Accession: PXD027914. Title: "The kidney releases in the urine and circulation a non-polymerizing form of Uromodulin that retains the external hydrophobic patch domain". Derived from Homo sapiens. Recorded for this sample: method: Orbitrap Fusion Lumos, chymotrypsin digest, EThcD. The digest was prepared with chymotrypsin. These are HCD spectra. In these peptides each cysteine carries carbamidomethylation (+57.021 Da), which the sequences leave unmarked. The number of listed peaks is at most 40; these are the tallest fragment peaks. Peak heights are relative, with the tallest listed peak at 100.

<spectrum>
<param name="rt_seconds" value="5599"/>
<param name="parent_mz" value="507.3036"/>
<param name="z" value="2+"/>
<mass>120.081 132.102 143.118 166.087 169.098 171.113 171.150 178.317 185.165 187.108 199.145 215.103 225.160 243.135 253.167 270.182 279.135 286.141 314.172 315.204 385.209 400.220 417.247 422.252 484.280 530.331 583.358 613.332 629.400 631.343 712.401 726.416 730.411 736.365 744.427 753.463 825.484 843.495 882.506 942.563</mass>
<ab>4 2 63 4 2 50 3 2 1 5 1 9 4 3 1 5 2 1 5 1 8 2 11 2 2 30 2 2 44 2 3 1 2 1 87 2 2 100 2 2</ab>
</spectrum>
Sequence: AVVDVIREL
Confidence in the match: 99%
Other contenders: none
Chemical formula: C45H80N12O14
Theoretical neutral mass: 1012.5917 Da
Error: +0.9 ppm
Matched intensity: 93%
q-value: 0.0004
Order not shown by the fragments: none
What each peak is:
- y1, 132.102
- a2, 143.118
- b2, 171.113
- int. VV-CO, 171.150
- int. VD-CO, 187.108
- int. VV, 199.145
- int. VD, 215.103
- y2-H2O, 243.135
- b3, 270.182
- int. VVD, 314.172
- y5++, 315.204
- b4, 385.209
- y3-NH3, 400.220
- y3, 417.247
- y7++, 422.252
- b5, 484.280
- y4, 530.331
- y5, 629.400
- y6-H2O, 726.416
- y6, 744.427
- b7, 753.463
- y7-H2O, 825.484
- y7, 843.495
- b8, 882.506
- y8, 942.563